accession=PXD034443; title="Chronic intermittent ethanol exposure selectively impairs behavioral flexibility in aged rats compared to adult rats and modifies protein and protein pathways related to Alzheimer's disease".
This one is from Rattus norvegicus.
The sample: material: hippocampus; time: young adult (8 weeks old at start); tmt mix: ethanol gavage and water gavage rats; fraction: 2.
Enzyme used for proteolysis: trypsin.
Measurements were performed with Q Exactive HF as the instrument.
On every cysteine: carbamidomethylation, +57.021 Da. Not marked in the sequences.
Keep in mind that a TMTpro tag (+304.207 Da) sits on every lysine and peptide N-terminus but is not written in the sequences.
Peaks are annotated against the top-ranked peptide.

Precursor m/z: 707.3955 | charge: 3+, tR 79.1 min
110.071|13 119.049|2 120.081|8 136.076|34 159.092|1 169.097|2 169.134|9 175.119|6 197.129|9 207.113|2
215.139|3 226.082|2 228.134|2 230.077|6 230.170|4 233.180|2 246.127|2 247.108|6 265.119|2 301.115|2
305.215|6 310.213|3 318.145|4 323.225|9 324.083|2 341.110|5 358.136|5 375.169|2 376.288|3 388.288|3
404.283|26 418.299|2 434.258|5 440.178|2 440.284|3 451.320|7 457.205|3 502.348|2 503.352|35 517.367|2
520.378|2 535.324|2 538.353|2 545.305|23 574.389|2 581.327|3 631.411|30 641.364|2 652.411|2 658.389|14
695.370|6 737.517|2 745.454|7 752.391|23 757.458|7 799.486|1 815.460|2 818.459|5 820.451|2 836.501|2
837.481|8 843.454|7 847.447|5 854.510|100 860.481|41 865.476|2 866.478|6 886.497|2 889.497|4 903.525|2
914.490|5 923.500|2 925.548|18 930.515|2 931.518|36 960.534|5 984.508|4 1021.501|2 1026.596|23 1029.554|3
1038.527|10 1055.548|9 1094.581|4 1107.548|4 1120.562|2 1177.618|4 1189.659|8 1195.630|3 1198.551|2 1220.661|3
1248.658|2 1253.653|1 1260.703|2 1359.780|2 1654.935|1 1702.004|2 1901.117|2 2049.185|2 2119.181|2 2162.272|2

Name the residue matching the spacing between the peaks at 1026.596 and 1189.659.
The residue mass of tyrosine (Y) is 163.063, which matches the gap of 163.063.

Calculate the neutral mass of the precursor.
From (m/z − 1.00728) × 3 we get 2119.165 Da.

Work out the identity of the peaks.
y1 +R: 175.12
y5: 545.31
y6 +L: 658.39
y7 +V: 757.46
y8 +P: 854.51
y9 +A: 925.55
y10 +T: 1026.60
y11 +Y: 1189.66
y12 +A: 1260.70
b1 +V: 404.28
b2 +V: 503.35
b3 +Q: 631.41
b4 +N: 745.45
b5 +D: 860.48
b6 +A: 931.52
b7 +Y: 1094.58
b8 +T: 1195.63
y6-17: 641.36
y8-18: 836.50
y8-17: 837.48
b5-17: 843.45
b6-17: 914.49
b8-18: 1177.62
b9-18: 1248.66
a1: 376.29
a6: 903.53
internal-AP: 169.10
internal-PV-28: 169.13
internal-PV: 197.13
internal-VQ: 228.13
internal-ND: 230.08
internal-YT-18: 247.11
internal-YT: 265.12
internal-NDA: 301.12
internal-PVL: 310.21
internal-QND: 358.14
internal-VQND: 457.21
internal-PVLPSS: 581.33
immonium Y: 136.08
cleaved tag: 305.22

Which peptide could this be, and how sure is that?
VVQNDAYTAPVLPSSVR
Reliability: 0.99